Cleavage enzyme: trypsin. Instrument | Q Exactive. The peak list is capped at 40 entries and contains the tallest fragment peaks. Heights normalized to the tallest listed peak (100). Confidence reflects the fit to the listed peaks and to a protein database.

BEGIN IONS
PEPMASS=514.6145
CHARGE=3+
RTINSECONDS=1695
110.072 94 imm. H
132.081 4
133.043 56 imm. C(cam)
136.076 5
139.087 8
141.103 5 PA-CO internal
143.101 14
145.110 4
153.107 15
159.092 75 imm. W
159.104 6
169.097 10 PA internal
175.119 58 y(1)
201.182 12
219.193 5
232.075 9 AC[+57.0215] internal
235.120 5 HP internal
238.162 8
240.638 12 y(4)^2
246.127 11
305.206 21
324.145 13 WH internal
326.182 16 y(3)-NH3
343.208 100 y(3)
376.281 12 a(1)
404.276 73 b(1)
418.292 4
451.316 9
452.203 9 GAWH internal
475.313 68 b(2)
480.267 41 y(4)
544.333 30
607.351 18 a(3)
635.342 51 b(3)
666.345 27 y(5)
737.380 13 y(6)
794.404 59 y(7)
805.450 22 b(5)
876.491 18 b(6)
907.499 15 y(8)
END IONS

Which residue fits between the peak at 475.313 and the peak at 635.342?
Taking the difference yields 160.029, in agreement with cysteine (C) with carbamidomethylation, residue mass 160.031.

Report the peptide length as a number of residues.
11 residues long.

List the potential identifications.
1) [+304.2054]-VAC[+57.0215]IGAWHPAR, probability 0.99

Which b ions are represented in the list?
b1, b2, b3, b5 and b6.

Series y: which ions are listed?
y1, y3, y4, y5, y6, y7 and y8.